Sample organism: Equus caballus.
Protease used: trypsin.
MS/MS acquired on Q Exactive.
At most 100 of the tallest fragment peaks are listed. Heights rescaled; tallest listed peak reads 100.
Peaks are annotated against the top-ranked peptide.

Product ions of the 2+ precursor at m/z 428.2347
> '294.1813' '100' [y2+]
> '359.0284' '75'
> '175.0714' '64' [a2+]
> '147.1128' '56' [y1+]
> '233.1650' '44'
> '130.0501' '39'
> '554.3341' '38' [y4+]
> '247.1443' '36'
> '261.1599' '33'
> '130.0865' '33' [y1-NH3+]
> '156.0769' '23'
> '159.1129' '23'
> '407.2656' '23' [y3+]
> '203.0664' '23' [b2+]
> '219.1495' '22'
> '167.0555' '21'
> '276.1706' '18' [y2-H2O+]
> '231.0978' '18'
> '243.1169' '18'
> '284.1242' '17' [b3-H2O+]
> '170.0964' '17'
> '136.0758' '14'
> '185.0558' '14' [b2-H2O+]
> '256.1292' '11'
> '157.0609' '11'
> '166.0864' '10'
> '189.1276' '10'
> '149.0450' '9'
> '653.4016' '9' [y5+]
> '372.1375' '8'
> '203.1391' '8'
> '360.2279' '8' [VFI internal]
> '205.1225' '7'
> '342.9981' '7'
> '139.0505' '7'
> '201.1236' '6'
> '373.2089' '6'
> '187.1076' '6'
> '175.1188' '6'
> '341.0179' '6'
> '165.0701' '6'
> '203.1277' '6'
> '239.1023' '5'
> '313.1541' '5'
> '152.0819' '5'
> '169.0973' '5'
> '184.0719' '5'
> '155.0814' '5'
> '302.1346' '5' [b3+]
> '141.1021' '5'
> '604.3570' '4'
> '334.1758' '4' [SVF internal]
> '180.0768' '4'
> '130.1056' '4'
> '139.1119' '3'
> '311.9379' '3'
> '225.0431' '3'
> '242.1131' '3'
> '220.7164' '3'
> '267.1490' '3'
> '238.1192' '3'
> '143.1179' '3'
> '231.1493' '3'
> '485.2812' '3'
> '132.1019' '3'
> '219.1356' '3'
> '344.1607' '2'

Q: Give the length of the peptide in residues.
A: 7 residues long.

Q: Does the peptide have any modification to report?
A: The answer is no.

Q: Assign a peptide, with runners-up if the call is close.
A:
1) DSVFIFK: 0.99

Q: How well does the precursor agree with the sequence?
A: Error in ppm: +1.2 (calculated m/z 428.2342).

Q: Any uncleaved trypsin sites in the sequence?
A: None were missed.

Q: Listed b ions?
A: b2 and b3.

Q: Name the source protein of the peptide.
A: Stromelysin-1 (MMP3, Q28397), residues 350 to 356.